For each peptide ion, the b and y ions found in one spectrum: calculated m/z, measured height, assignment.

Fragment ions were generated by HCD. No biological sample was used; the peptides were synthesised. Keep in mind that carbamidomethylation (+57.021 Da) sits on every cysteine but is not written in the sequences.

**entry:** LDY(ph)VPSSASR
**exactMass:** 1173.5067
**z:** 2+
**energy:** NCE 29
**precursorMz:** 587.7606
|MZ|Int.|annotation|
|---:|---:|---:|
|175.119|2|y1|
|229.118|9|b2|
|262.151|1|y2|
|302.656|2|y6++|
|333.188|1|y3|
|420.220|2|y4|
|472.148|48|b3|
|507.252|4|y5|
|531.219|3|y9++|
|571.216|14|b4|
|604.305|100|y6|
|703.373|10|y7|
|946.403|14|y8|
|1061.430|10|y9|
$$$$

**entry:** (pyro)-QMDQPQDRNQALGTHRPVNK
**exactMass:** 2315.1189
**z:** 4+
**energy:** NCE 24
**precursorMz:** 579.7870
|MZ|Int.|annotation|
|---:|---:|---:|
|243.080|2|b2|
|358.107|6|b3|
|486.165|5|b4|
|497.615|1|y13+++|
|511.299|2|y9++|
|535.957|5|y14+++|
|546.817|4|y10++|
|578.643|3|y15+++|
|610.994|100|y16+++|
|612.757|2|b10++|
|653.680|3|y17+++|
|692.023|4|y18+++|
$$$$

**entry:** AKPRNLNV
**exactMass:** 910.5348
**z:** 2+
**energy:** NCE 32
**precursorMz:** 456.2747
|MZ|Int.|annotation|
|---:|---:|---:|
|118.086|2|y1|
|200.139|9|b2|
|232.129|2|y2|
|356.709|1|y6++|
|420.756|2|y7++|
|453.293|2|b4|
|567.336|3|b5|
|615.357|1|y5|
|680.420|4|b6|
|712.410|100|y6|
|794.463|4|b7|
$$$$